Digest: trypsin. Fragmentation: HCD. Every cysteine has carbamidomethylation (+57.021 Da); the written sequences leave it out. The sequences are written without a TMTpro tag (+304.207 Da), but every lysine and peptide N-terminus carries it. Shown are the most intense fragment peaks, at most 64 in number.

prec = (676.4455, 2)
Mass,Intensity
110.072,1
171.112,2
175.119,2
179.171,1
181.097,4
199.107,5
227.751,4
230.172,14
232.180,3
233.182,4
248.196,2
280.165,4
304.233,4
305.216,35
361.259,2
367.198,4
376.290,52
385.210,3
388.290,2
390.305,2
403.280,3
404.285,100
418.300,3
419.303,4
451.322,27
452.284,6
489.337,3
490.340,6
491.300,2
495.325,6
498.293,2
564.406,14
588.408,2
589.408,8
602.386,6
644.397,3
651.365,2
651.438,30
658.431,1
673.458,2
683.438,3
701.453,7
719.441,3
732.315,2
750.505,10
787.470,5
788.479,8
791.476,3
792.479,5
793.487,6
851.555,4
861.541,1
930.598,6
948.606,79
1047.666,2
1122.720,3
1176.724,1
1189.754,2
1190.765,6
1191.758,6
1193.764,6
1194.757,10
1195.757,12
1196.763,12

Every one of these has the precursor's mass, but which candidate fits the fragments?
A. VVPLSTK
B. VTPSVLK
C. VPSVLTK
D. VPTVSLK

D (VPTVSLK). Matched b and y ions per candidate: 3 for A, 7 for B, 4 for C and 10 for D.

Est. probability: 0.99
Fragment annotation:
171.112: internal PT-CO
181.097: internal PT-H2O
199.107: internal PT
305.216: cleaved tag
376.290: a1
385.210: internal PTVS
404.285: b1
451.322: y1
498.293: internal PTVSL
564.406: y2
602.386: b3
651.438: y3
673.458: a4
683.438: b4-H2O
701.453: b4
750.505: y4
788.479: b5
851.555: y5
930.598: y6-H2O
948.606: y6